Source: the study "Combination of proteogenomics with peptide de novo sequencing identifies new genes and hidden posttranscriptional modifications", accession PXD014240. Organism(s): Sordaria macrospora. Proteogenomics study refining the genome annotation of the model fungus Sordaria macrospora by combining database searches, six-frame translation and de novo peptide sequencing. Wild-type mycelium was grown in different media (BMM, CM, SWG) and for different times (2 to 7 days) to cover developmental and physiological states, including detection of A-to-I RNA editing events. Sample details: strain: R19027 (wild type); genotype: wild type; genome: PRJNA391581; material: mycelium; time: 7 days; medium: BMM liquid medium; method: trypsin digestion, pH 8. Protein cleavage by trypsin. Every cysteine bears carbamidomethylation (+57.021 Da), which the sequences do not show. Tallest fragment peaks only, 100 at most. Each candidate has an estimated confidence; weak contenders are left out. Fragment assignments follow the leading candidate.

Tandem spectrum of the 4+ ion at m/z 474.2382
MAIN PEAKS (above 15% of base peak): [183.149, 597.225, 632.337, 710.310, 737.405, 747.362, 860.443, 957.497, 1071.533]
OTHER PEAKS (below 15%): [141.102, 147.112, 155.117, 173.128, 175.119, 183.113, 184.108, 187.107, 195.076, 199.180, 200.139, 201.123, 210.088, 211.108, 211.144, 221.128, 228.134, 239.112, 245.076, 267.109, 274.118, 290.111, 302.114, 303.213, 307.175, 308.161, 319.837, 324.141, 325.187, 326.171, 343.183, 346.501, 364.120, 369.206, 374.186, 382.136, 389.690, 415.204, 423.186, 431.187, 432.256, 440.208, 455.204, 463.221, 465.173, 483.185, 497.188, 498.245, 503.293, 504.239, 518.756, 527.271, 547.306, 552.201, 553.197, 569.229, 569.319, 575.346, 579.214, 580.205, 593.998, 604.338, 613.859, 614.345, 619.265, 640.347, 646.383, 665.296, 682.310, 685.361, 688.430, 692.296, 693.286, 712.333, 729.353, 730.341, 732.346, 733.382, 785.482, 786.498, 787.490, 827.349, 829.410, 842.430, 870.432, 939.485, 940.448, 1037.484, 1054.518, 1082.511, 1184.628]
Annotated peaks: 147.112 [y1 +K], 303.213 [y2 +R], 432.256 [y3 +E], 503.293 [y4 +A], 632.337 [y5 +E], 747.362 [y6 +D], 374.186 [y6^2], 860.443 [y7 +L], 957.497 [y8 +P], 319.837 [y8^3], 1071.533 [y9 +N], 1184.628 [y10 +I], 267.109 [b2 +HE], 382.136 [b3 +D], 483.185 [b4 +T], 597.225 [b5 +N], 710.310 [b6 +I], 308.161 [y5-NH3^2], 729.353 [y6-H2O], 730.341 [y6-NH3], 842.430 [y7-H2O], 939.485 [y8-H2O], 1054.518 [y9-NH3], 527.271 [y9-H2O^2], 640.347 [y11-H2O^2], 870.432 [y15-NH3^2], 364.120 [b3-H2O], 465.173 [b4-H2O], 579.214 [b5-H2O], 580.205 [b5-NH3], 290.111 [b5-H2O^2], 692.296 [b6-H2O], 693.286 [b6-NH3], 239.112 [a2], 569.229 [a5], 682.310 [a6], 183.149 [internal-PL-CO], 200.139 [internal-NI-CO], 211.144 [internal-PL], 228.134 [internal-NI], 245.076 [internal-ED], 325.187 [internal-INP], 326.171 [internal-PLD]
Match: HEDTNIINPLDEAERK
Chance of being right: 99%
Modified residues: none | Formula: C79H128N24O30 | Calculated mass: 1892.9228 Da | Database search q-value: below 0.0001 | Protein match: DNA mismatch repair protein HSM3 N-terminal domain-containing protein (SMACR_09050, A0A8S8ZKG2) | Precursor neutral mass: 1892.924 Da | Residues the ladder does not order: H1-E2